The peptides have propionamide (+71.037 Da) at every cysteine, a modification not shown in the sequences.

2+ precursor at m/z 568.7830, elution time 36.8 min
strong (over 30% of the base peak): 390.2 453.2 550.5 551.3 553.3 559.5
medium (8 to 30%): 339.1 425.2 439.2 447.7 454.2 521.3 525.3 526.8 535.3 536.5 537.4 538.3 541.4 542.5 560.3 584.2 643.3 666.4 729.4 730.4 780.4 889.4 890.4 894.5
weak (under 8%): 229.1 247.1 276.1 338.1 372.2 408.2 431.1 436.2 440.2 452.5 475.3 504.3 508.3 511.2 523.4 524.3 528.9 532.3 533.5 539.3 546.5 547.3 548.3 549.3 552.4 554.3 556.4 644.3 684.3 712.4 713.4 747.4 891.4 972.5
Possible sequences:
* ELNNLYNEK - 0.99
Mods: none
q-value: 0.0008
From protein: Transcription antiterminator (CD630_05160, Q188W2)
Neutral mass: 1135.551 Da
Residues whose order the peaks leave open: E8-K9
Peak labels:
276.1  y2
339.1  b3-H2O
372.2  y3-H2O
390.2  y3
447.7  y7²⁺
453.2  b4-H2O
504.3  y8²⁺
535.3  y4-H2O
553.3  y4
554.3  y4 isotope
559.5  parent-H2O²⁺
584.2  b5
666.4  y5
729.4  b6-H2O
747.4  b6
780.4  y6
894.5  y7
972.5  b8-H2O

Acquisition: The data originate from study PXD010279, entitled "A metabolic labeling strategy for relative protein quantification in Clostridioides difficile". Species of origin: Clostridioides difficile 630. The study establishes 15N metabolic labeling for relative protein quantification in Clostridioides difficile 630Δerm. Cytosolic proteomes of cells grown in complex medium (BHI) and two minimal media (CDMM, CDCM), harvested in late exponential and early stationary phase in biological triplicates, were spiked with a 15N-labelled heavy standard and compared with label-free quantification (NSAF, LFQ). Experimental condition: strain: 630Δerm; material: cells; extract: cytosolic protein fraction; medium: brain heart infusion (BHI) complex medium; time: late exponential phase; internal standard: 15N-labelled cells grown on 15N-CDCM. Cleaved with trypsin. MS/MS on LTQ Orbitrap Velos, fragmentation by CID. The fragment scans are low resolution (about ±0.5 m/z).